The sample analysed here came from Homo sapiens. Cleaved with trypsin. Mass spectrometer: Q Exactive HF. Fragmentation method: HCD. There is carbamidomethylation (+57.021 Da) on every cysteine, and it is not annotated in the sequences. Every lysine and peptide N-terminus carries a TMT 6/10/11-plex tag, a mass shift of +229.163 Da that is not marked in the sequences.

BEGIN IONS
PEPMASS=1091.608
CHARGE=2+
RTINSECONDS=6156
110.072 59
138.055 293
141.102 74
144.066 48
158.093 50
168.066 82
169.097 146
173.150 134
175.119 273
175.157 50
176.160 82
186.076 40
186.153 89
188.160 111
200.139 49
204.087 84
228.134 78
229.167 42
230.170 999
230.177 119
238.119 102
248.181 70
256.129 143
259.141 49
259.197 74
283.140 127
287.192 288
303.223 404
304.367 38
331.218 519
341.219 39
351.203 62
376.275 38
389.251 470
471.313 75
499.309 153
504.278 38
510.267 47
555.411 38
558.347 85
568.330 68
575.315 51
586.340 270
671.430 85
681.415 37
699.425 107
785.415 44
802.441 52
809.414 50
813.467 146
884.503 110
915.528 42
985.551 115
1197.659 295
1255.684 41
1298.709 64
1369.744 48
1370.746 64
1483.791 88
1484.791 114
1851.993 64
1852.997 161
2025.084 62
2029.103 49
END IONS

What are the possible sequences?
TPASINATPANINLADLTR
How sure: near certain

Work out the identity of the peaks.
141.102: internal PA-CO
158.093: y1-NH3
169.097: internal PA
175.119: y1
200.139: internal IN-CO
228.134: internal IN
230.170: whole tag
238.119: internal PAS-H2O
256.129: internal PAS
259.141: y2-NH3
283.140: internal PAN
303.223: a1
331.218: b1
341.219: internal INL
389.251: y3
471.313: a3
499.309: b3
504.278: y4
510.267: internal PANIN
558.347: a4
568.330: b4-H2O
575.315: y5
586.340: b4
671.430: a5
681.415: b5-H2O
699.425: b5
785.415: y7-NH3
802.441: y7
813.467: b6
884.503: b7
915.528: y8
985.551: b8
1197.659: y11
1298.709: y12
1369.744: y13
1370.746: y13+i
1483.791: y14
1484.791: y14+i
1851.993: y18

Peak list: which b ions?
b1, b3, b4, b5, b6, b7 and b8.

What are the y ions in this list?
y1, y3, y4, y5, y7, y8, y11, y12, y13, y14 and y18.

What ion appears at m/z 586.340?
m/z 586.340 is assigned as b4, that is, the first 4 residues (TPAS), charge 1+.